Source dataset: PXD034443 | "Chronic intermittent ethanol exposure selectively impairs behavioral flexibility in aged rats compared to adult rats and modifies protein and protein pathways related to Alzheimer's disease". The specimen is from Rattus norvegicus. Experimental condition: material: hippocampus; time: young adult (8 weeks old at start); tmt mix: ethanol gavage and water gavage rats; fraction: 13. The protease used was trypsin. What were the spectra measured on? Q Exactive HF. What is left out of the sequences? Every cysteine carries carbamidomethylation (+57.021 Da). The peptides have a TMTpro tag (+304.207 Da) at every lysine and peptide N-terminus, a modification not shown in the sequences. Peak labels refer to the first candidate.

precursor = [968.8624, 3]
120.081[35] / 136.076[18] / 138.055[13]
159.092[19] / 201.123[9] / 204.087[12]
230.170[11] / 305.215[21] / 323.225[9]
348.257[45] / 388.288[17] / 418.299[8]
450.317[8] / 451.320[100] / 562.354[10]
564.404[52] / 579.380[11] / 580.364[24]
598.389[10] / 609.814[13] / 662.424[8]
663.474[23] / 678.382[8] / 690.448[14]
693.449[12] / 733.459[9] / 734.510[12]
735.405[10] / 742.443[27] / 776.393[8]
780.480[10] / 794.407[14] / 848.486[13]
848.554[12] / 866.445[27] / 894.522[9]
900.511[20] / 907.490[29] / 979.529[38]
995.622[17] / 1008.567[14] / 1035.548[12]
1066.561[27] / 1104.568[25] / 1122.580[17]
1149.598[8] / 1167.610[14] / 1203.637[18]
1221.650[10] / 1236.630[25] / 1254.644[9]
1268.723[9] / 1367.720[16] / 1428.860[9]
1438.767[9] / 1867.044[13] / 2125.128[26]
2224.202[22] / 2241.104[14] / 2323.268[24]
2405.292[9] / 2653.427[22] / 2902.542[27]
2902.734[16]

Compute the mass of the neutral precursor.
2903.565 Da = 3 × (m/z − 1.00728).

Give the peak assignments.
451.320: y1 +K, 564.404: y2 +I, 663.474: y3 +V, 734.510: y4 +A, 848.554: y5 +N, 995.622: y6 +F, 678.382: b3 +ELM, 735.405: b4 +G, 866.445: b5 +M, 979.529: b6 +L, 1066.561: b7 +S, 1167.610: b8 +T, 1254.644: b9 +S, 1367.720: b10 +L, 1438.767: b11 +A, 1149.598: b8-H2O, 1236.630: b9-H2O, 120.081: imm(F), 305.215: tag ion

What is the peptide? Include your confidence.
#1 ELMGMLSTSLADQDIFNAVIK: 0.98

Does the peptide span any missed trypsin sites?
Count: 0.